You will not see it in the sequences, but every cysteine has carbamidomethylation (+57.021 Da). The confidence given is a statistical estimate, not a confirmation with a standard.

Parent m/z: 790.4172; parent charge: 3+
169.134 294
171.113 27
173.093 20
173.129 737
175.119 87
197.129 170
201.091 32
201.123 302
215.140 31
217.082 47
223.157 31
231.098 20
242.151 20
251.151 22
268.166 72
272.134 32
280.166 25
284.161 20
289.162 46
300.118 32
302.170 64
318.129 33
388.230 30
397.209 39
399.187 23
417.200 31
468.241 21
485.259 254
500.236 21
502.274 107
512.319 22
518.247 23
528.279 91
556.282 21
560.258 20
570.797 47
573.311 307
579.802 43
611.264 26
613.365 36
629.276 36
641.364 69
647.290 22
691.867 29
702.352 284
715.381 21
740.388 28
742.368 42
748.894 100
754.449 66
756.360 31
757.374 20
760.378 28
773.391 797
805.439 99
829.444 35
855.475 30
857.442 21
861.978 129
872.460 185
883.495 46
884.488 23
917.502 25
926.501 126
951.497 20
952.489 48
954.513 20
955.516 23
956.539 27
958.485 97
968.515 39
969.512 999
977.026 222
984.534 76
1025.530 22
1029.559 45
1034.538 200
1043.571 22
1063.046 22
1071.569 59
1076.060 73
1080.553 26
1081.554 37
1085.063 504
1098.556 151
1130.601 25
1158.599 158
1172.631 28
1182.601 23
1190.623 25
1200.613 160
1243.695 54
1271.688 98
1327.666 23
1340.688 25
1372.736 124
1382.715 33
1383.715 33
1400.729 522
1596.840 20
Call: SLTDTELIRELEPVAEANVNR
Confidence: 0.99
Mods: none | Chemical formula: C100H169N29O37 | Matched intensity: 87% | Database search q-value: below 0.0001 | Protein: Acyl-ACP desaturase (FRAAL0670, Q0RSW0) | Observed mass: 2368.230 Da | Order not shown by the fragments: S1-L2
Peak annotations: y9 969.512, y7 773.391, a2 173.129, b12 1400.729, y19²⁺ 1085.063, y5 573.311, b2 201.123, int PV-CO 169.134, y6 702.352, y9²⁺ 485.259, y17²⁺ 977.026, y18²⁺ 1034.538, y8 872.460, int PV 197.129, b10 1158.599, y10 1098.556, y15²⁺ 861.978, y16²⁺ 926.501, a12 1372.736, y4 502.274, y13²⁺ 748.894, y14²⁺ 805.439, b11 1271.688, int RELE 528.279, y1 175.119, y19-H2O²⁺ 1076.060, int PVA 268.166, b3 302.170, a11 1243.695, y9-NH3 952.489, b10-H2O²⁺ 570.797, int TD 217.082, y2 289.162, b9 1029.559, b10²⁺ 579.802, b7-H2O 742.368, int EPVA 397.209, y17-NH3²⁺ 968.515, b6-H2O 629.276, b12-H2O M+1 1383.715, int TDT 318.129, b12-H2O 1382.715, y2-NH3 272.134, int TDT-H2O 300.118, y7-NH3 756.360, int LT 215.140, b4 417.200, y3 388.230, b12-H2O²⁺ 691.867, b7 760.378, b13-H2O²⁺ 740.388, int VA 171.113, y10-H2O 1080.553, y16-H2O²⁺ 917.502, a10 1130.601, y12 1340.688, b4-H2O 399.187, b5 518.247, b6 647.290, int ELIR 512.319, y18-H2O²⁺ 1025.530, b5-H2O 500.236, y5-NH3 556.282, b14 1596.840, y9-H2O 951.497, b3-H2O 284.161, int TE 231.098

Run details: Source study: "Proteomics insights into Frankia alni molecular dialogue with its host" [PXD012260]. Sample organism: Frankia alni ACN14a. The sample: strain: ACN14a. Digestion: trypsin. Acquisition instrument: Q Exactive.